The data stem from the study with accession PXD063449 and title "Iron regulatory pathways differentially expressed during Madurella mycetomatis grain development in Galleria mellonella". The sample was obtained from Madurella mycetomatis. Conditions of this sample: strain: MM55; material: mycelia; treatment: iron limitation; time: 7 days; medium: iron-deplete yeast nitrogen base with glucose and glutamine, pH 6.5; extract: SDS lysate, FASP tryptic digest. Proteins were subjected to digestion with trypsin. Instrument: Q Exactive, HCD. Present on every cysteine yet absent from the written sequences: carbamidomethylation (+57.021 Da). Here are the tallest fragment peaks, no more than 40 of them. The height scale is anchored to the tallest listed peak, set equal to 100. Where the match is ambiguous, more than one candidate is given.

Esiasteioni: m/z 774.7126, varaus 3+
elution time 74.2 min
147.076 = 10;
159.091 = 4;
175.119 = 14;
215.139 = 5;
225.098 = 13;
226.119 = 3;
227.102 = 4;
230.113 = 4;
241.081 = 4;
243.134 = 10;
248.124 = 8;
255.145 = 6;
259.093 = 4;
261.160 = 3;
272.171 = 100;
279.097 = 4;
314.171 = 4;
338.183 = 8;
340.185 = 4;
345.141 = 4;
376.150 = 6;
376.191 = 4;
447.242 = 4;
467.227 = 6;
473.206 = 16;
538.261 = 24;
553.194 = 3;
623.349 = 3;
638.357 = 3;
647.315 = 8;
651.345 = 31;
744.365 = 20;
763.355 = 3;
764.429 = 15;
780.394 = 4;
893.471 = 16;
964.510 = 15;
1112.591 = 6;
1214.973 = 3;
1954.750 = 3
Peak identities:
175.12  y1
272.17  y2
647.32  y5
744.37  y6
225.10  b2
338.18  b3
467.23  b4
538.26  b5
651.35  b6
764.43  b7
893.47  b8
447.24  b8 2+
964.51  b9
255.15  y2-NH3
623.35  a6
215.14  internal IE-CO
241.08  internal EE-H2O
243.13  internal IE
259.09  internal EE
279.10  internal YD
314.17  internal IEA
376.15  internal PYD
473.21  internal PPYD
Top hit: SHIEAIIEALEEENPPYDPR (secure, 99%)
PTMs: none; Theoretical neutral mass: 2321.1176 Da; Error: -0.7 ppm; Share of listed intensity explained: 82%; Bond coverage: 12 of 19; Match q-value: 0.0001; Protein match: Ubiquitin-conjugating enzyme E2 Z (MMYC01_200515, A0A175WJA6); Location: 388-407